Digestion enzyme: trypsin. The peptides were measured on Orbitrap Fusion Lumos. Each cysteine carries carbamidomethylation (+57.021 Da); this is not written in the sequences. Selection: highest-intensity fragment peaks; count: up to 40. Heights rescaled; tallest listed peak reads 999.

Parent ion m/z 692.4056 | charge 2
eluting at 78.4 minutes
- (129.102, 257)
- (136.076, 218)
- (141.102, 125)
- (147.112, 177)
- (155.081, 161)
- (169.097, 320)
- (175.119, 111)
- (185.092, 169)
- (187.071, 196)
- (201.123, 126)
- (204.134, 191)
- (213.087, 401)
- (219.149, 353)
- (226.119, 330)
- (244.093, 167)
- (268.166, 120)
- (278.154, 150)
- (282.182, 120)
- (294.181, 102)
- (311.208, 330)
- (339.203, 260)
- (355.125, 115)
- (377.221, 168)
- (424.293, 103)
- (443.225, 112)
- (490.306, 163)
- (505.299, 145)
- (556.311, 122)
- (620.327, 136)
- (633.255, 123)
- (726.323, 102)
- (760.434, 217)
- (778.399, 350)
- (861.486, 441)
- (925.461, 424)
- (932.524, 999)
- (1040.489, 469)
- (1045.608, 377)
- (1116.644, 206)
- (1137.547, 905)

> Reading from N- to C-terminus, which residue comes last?
K = lysine.

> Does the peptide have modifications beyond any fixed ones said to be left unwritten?
No, nothing to report.

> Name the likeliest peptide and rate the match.
IGPAIATGNVIVMK
Confidence: very high
Close rivals: none

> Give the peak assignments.
932.524: y9 | 861.486: y8 | 1045.608: y10 | 226.119: int. GPA | 311.208: a4 | 339.203: b4 | 129.102: y1-H2O | 760.434: y7 | 1116.644: y11 | 147.112: y1 | 377.221: y3 | 490.306: y4 | 278.154: y2 | 268.166: b3 | 282.182: int. PAI

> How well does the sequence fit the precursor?
+0.8 ppm, based on a calculated m/z of 692.4051.

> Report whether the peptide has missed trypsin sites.
No missed sites.

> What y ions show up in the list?
y1, y2, y3, y4, y7, y8, y9, y10 and y11.